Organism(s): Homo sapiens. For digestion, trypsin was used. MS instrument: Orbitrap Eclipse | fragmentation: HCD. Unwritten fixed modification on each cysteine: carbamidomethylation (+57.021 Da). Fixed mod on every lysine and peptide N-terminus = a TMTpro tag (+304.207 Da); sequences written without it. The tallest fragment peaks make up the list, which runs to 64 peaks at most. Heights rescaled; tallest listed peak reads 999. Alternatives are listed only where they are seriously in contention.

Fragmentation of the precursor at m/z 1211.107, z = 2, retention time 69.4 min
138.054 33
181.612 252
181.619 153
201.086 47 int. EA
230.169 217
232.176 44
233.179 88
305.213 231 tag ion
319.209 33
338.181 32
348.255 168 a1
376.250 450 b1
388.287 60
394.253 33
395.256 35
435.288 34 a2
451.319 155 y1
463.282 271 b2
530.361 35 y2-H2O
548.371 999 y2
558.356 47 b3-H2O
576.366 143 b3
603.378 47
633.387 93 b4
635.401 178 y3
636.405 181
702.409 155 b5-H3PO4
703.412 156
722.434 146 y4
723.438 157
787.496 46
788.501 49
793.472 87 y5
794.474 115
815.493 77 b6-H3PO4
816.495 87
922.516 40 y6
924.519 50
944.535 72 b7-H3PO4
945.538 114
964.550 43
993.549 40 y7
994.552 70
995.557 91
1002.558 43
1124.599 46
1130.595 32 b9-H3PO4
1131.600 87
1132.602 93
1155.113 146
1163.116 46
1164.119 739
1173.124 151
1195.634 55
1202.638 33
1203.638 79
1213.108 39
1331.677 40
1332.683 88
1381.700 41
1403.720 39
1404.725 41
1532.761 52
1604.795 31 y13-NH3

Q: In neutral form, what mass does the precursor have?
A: 2420.199 Da [(m/z − 1.00728) × 2].

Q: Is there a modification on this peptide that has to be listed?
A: Yes. To report: phosphorylation on S5.

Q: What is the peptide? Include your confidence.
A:
  ASLGS[+79.9663]LEGEAEAEASSPK: firm

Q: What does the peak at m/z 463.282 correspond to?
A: Identity of m/z 463.282: b2 - the first 2 residues (AS), charge 1+.